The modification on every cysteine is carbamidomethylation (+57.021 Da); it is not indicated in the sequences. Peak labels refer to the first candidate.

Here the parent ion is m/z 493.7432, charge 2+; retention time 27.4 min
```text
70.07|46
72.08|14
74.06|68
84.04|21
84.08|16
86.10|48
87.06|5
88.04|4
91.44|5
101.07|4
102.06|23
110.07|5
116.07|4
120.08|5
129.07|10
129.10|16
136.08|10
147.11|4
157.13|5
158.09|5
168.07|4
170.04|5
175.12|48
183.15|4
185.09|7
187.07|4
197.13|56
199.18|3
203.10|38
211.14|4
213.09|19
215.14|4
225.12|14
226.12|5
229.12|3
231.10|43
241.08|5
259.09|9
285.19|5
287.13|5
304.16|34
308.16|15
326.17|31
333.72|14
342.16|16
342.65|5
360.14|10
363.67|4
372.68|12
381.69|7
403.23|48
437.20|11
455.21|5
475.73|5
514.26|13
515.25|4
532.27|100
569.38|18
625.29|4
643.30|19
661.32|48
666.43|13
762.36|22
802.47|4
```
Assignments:
| m/z | ion |
|---|---|
| 72.08 | imm V |
| 74.06 | imm T |
| 84.04 | a1 |
| 86.10 | imm L/I |
| 101.07 | imm Q |
| 102.06 | imm E |
| 158.09 | y1-NH3 |
| 175.12 | y1 |
| 197.13 | a2 |
| 203.10 | int. TE-CO |
| 213.09 | int. TE-H2O |
| 215.14 | int. IT |
| 225.12 | b2 |
| 229.12 | int. EV |
| 231.10 | int. TE |
| 241.08 | int. EE-H2O |
| 259.09 | int. EE |
| 287.13 | y2-NH3 |
| 304.16 | y2 |
| 308.16 | b3-H2O |
| 326.17 | b3 |
| 360.14 | int. TEE |
| 372.68 | y6-H2O^2 |
| 381.69 | y6^2 |
| 403.23 | y3 |
| 437.20 | b4-H2O |
| 455.21 | b4 |
| 514.26 | y4-H2O |
| 532.27 | y4 |
| 643.30 | y5-H2O |
| 661.32 | y5 |
| 762.36 | y6 |
Peptide call: [Gln->pyro-Glu]-QITEEVER (99%)
Mods: cyclisation to pyroglutamate on the N-terminus | Elemental formula: C41H67N11O17 | Monoisotopic mass: 985.4716 Da | Precursor mass error: +0.2 ppm | Explained intensity: 75% | Bonds covered: 6 of 7 | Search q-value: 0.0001 | Protein match: Mitofusin-2 (Mfn2, Q80U63) | Protein positions: 421-428 | Species: Mus musculus

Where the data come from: This sample is of Mus musculus origin. The sample: strain: B16F10; material: cells; genotype: stable expression of TurboID-MFN2; extract: streptavidin pull-down of biotinylated proteins. The peptides come from proteins digested with trypsin. The instrument in this experiment was Q Exactive; ions were fragmented by HCD.